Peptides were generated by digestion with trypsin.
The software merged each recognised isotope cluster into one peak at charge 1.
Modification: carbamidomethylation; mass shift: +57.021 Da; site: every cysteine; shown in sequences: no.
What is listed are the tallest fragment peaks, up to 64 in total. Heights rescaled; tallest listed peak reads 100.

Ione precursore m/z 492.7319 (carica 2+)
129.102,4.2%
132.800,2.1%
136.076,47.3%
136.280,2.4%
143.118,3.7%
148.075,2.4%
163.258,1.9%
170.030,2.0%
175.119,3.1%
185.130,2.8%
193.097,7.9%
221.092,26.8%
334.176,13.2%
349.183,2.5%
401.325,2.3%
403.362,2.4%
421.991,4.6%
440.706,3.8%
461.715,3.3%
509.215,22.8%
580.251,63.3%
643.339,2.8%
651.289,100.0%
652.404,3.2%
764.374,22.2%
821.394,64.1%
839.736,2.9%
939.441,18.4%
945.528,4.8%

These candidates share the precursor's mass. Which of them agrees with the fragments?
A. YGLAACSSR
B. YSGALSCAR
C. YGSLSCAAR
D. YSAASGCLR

Result: A, YGLAACSSR. Matched b and y fragment ions: 9 for A, 2 for B, 4 for C and 2 for D.

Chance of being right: 0.99
Peak identities:
175.119  y1
349.183  y3
509.215  y4
580.251  y5
651.289  y6
764.374  y7
821.394  y8
221.092  b2
334.176  b3
193.097  a2
185.130  internal LA
136.076  imm Y